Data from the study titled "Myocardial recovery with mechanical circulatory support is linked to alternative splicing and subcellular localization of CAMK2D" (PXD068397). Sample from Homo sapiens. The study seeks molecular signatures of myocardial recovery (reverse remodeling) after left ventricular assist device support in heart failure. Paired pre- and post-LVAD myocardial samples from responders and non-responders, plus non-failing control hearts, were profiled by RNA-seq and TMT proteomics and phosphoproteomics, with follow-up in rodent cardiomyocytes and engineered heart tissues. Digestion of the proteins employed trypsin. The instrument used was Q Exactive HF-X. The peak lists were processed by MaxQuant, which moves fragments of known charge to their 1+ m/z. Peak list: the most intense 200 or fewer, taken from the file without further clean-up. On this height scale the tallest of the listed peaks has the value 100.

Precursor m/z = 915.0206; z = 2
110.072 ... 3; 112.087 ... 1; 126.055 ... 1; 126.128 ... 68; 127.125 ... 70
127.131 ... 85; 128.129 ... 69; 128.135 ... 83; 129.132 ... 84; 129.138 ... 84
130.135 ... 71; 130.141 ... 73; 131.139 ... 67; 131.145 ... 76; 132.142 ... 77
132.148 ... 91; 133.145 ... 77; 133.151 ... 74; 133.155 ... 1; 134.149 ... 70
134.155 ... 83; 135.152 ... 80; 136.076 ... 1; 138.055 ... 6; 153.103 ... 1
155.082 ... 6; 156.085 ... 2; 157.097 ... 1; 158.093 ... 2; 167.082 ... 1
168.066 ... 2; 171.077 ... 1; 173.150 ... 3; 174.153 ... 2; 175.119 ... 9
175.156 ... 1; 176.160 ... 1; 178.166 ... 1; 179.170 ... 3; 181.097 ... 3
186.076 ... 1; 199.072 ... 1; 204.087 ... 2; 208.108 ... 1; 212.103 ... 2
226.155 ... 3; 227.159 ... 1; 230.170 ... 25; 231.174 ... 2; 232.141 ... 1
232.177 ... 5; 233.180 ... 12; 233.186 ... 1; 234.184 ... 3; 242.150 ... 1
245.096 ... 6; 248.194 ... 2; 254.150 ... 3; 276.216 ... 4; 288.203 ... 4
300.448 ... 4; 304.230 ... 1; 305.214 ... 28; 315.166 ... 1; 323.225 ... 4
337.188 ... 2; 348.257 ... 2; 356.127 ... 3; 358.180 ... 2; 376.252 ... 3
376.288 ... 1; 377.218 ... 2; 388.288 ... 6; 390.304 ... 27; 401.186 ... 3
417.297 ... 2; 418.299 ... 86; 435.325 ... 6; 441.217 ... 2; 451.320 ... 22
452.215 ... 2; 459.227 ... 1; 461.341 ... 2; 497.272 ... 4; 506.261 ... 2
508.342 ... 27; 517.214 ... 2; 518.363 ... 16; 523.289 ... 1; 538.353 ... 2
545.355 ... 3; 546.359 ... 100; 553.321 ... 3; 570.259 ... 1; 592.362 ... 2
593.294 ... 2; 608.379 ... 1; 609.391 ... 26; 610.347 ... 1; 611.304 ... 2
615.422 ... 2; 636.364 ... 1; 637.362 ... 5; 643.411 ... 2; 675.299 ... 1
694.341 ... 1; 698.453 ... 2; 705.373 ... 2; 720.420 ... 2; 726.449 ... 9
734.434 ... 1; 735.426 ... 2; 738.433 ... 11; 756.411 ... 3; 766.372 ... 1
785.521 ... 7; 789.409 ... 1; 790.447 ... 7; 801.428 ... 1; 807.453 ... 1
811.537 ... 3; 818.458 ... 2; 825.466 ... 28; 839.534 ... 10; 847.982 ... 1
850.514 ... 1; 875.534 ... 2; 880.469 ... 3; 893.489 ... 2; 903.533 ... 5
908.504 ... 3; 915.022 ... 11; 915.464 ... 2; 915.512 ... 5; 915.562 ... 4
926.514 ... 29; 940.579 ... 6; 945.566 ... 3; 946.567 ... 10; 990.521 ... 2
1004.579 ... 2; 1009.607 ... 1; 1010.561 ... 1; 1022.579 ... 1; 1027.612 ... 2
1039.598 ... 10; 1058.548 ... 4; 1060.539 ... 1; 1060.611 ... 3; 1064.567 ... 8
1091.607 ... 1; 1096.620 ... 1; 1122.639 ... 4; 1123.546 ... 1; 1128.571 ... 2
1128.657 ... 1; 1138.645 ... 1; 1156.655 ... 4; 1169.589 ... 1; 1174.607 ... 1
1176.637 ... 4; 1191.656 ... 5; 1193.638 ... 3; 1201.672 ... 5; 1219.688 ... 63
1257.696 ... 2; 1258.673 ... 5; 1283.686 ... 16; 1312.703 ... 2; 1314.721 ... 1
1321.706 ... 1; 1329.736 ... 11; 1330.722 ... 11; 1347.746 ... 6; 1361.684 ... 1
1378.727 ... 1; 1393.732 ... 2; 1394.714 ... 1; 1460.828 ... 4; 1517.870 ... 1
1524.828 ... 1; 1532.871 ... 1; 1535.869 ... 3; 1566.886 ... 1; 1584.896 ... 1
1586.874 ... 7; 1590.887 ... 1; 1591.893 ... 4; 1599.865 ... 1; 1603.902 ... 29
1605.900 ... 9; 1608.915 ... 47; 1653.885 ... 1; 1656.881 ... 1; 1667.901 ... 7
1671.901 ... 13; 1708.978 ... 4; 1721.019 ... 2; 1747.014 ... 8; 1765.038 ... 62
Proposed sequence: (tmtpro)-LQPM(ox)ITSETGK(tmtpro)
P(correct): 99%
PTMs: a TMTpro tag on the N-terminus, oxidation on M4 and a TMTpro tag on K11 | Molecular formula: C67[13C]14H139N15[15N]4O25S | Calculated monoisotopic mass: 1828.0261 Da | Share of listed intensity explained: 79% | Backbone bonds with an ion: 10 of 10 | Observed mass: 1828.027 Da | Residues whose order the peaks leave open: none
Identified fragments:
- 546.359: b2
- 132.148: reporter ion
- 418.299: b1
- 127.131: reporter ion
- 129.138: reporter ion
- 129.132: reporter ion
- 134.155: reporter ion
- 128.135: reporter ion
- 135.152: reporter ion
- 133.145: reporter ion
- 132.142: reporter ion
- 131.145: reporter ion
- 133.151: reporter ion
- 130.141: reporter ion
- 130.135: reporter ion
- 134.149: reporter ion
- 127.125: reporter ion
- 128.129: reporter ion
- 126.128: reporter ion
- 131.139: reporter ion
- 1219.688: y9-CH4SO
- 926.514: y6
- 825.466: y5
- 305.214: whole tag
- 390.304: a1
- 508.342: y2
- 609.391: y3
- 451.320: y1
- 518.363: a2
- 1283.686: y9
- 915.022: prec++
- 738.433: y4
- 1039.598: y7
- 839.534: b5-CH4SO
- 726.449: b4-CH4SO
- 790.447: b4
- 245.096: int PM(ox)
- 1347.746: y10-CH4SO
- 940.579: b6-CH4SO
- 903.533: b5
- 1122.639: y8-CH4SO
- 1156.655: b8-CH4SO
- 908.504: y6-H2O
- 358.180: int PM(ox)I
- 1257.696: b9-CH4SO
- 643.411: b3
- 1393.732: y10-H2O
- 875.534: a5
- 720.420: y4-H2O
- 1027.612: b7-CH4SO
- 615.422: a3
- 592.362: y3-NH3
- 1004.579: b6
- 1314.721: b10-CH4SO
- 133.155: reporter ion
- 1022.579: y7-NH3
- 459.227: int PM(ox)IT
- 807.453: y5-H2O
- 1091.607: b7
- 675.299: int PM(ox)ITSE
- 1321.706: b9
- 1394.714: y10-NH3
- 1378.727: b10